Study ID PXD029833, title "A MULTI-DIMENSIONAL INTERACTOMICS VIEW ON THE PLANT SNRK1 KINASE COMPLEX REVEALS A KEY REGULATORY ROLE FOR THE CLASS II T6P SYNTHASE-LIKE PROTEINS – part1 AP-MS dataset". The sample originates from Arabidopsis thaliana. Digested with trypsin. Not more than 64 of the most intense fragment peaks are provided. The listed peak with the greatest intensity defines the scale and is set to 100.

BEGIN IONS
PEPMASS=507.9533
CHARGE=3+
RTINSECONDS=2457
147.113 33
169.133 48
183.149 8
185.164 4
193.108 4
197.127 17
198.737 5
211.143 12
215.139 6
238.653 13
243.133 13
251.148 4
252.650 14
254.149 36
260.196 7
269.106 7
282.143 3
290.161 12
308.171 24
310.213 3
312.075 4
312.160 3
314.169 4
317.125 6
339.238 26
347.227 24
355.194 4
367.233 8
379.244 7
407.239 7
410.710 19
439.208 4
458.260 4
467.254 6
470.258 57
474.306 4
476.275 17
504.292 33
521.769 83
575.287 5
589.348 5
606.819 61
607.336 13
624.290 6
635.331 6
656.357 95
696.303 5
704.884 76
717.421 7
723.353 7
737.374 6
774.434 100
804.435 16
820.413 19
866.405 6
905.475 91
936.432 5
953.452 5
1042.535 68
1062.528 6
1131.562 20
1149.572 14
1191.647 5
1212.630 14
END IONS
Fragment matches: 147.11 (y(1)) | 260.20 (y(2)) | 347.23 (y(3)) | 476.28 (y(4)) | 589.35 (y(5)) | 717.42 (y(6)) | 774.43 (y(7)) | 905.48 (y(8)) | 1042.54 (y(9)) | 521.77 (y(9)^2+) | 1212.63 (y(11)) | 606.82 (y(11)^2+) | 656.36 (y(12)^2+) | 704.88 (y(13)^2+) | 470.26 (y(13)^3+) | 211.14 (b(2)) | 310.21 (b(3)) | 367.23 (b(4)) | 467.25 (b(9)^2+) | 458.26 (y(4)-H2O) | 183.15 (a(2)) | 339.24 (a(4)) | 169.13 (internal-PV-CO) | 197.13 (internal-PV) | 215.14 (internal-IE-CO) | 243.13 (internal-IE) | 251.15 (internal-IH) | 254.15 (internal-PVG) | 269.11 (internal-HM) | 308.17 (internal-GIH) | 317.13 (internal-MGQ) | 407.24 (internal-VGIH) | 439.21 (internal-GIHM) | 504.29 (internal-PVGIH) | 635.33 (internal-PVGIHM)
Best candidate: LPVGIHMGQIESIK
ID confidence: 99%
Modified residues: none | Monoisotopic mass: 1520.8385 Da | Precursor mass error: -0.3 ppm | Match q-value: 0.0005 | Neutral mass: 1520.838 Da | Order taken from the database: none